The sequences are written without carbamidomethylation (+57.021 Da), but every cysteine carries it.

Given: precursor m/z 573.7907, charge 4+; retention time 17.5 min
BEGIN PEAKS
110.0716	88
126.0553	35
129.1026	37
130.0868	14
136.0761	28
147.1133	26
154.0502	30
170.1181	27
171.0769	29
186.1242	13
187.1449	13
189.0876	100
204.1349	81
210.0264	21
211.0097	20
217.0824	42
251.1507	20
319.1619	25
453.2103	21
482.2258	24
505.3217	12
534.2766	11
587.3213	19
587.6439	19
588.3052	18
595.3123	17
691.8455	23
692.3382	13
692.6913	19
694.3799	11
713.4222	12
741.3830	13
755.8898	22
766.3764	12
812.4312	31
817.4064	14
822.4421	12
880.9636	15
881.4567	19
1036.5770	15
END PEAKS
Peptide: SESDIHLAEHHK[hydroxyisobutyryl]QVLYDGK, very likely
Modified residues: hydroxyisobutyrylation on K12 | Molecular formula: C100H154N28O34 | Monoisotopic mass: 2291.1182 Da | Precursor error: +6.7 ppm | Bond coverage: 13 of 18 | Measured neutral mass: 2291.134 Da | Residues the ladder does not order: S1-E2, S3-I5, A8-H10
Fragment matches:
y1: 147.1133
y2: 204.1349
y3: 319.1619
y4: 482.2258
y5: 595.3123
y6: 694.3799
y7: 822.4421
y8: 1036.5770
y9 2+: 587.3213
y12 2+: 755.8898
y13 2+: 812.4312
y14 2+: 880.9636
y14 3+: 587.6439
y17 3+: 692.6913
b2: 217.0824
y1-H2O: 129.1026
y1-NH3: 130.0868
y2-H2O: 186.1242
a2: 189.0876
internal IH: 251.1507
internal SDIH: 453.2103
immonium H: 110.0716
immonium Y: 136.0761

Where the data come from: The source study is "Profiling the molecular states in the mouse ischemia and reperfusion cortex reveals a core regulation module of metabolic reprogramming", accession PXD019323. The sample was obtained from Mus musculus. Digestion was done with trypsin. Data were collected with HCD fragmentation on Q Exactive Plus.